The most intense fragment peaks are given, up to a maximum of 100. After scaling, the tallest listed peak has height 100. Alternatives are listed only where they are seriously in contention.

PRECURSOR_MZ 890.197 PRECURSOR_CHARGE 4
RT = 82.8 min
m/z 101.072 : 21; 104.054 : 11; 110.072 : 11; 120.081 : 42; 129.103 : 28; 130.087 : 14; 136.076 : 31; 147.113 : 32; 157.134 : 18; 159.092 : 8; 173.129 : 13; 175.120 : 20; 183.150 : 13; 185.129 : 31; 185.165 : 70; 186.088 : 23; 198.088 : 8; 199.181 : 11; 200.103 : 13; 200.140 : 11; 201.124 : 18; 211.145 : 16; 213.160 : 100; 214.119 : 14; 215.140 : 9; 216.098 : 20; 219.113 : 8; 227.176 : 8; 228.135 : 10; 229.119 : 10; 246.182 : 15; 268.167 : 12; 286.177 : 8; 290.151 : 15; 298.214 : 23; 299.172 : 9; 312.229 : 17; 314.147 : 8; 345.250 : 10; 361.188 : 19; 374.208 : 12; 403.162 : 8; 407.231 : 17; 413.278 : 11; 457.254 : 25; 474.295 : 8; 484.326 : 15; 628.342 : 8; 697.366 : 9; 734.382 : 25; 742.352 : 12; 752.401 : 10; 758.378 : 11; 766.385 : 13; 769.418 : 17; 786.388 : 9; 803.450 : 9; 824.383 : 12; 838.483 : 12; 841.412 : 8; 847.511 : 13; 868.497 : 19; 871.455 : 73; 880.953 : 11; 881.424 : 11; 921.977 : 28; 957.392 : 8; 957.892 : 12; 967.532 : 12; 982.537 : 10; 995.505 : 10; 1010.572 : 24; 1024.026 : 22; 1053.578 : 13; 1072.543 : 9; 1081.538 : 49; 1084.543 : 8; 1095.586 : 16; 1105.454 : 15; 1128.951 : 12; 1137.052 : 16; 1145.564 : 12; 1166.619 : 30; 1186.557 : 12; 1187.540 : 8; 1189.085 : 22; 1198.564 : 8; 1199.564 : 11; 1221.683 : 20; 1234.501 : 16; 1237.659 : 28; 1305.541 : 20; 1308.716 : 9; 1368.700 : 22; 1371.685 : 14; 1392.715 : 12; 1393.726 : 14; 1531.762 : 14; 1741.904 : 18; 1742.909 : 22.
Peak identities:
101.072  imm Q
104.054  imm M
110.072  imm H
120.081  imm F
129.103  y1-H2O+
130.087  y1-NH3+
136.076  imm Y
147.113  y1+
173.129  y3++
183.150  int(PL-CO)
185.165  a2+
186.088  int(AN)
198.088  int(TN-H2O)
200.103  int(AQ)
201.124  int(VT)
211.145  int(PL)
213.160  b2+
214.119  int(NV)
216.098  int(TN)
229.119  int(EV)
246.182  y2+
312.229  b3+
314.147  int(NAQ)
345.250  y3+
374.208  int(PLY)
413.278  b4+
474.295  y4+
752.401  b8-NH3+
766.385  y13++
769.418  b8+
838.483  y7+
868.497  b9+
871.455  y15++
921.977  y16++
967.532  y8+
982.537  b10+
995.505  y17++
1024.026  y18++
1053.578  b11+
1081.538  y19++
1095.586  y9+
1137.052  y20-NH3++
1145.564  y20++
1166.619  y10+
1189.085  y21++
1237.659  y11+
1368.700  y12+
1531.762  y13+
1741.904  y15+
1742.909  y15+ iso1
Interpretation: VLVTNGANVNAQSQN[Deamidated]GFTPLYMAAQENHLEVVK
How sure: 98%
Modifications: deamidation on N15; Theoretical neutral mass: 3556.7620 Da; Explained intensity: 62%; Backbone bonds with an ion: 25 of 32; Measured neutral mass: 3556.759 Da

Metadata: Source organism: Homo sapiens. Conditions of this sample: material: bladder tissue; method: LC-MS/MS, Q Exactive HF. Digestion was done with trypsin. The data were collected using HCD fragmentation.